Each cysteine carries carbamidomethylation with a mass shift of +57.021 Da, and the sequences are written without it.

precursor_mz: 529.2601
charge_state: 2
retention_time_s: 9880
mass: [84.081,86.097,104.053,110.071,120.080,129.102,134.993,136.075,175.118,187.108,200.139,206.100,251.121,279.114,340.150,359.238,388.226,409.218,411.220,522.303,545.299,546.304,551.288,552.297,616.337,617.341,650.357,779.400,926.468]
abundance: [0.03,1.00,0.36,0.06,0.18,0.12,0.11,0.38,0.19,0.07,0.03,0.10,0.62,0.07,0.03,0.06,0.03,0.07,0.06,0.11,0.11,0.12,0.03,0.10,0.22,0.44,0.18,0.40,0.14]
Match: MFEQLFSR (confidence 0.99)
Modifications: none; Calculated mass: 1056.5063 Da; Error: -0.6 ppm; Share of listed intensity explained: 61%; Backbone bonds with an ion: 6 of 7; Organism: Pseudomonas putida; Neutral mass: 1056.506 Da; Order not shown by the fragments: F6-S7
Peak assignments: 175.12 (y1) | 409.22 (y3) | 522.30 (y4) | 650.36 (y5) | 779.40 (y6) | 926.47 (y7) | 279.11 (b2) | 251.12 (a2) | 86.10 (imm L/I) | 104.05 (imm M) | 120.08 (imm F)

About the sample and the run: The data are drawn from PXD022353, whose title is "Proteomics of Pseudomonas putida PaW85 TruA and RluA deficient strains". Species: Pseudomonas putida KT2440. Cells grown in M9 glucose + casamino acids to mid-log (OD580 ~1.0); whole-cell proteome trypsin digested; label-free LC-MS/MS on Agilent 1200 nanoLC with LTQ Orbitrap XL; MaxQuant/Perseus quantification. Sample conditions: strain: PaW85 (KT2440 isogenic); material: whole cells; genotype: wild type; medium: M9 glucose + casamino acids; time: mid-log phase. Peptides were produced with trypsin as the protease. Spectrometer: LTQ Orbitrap XL.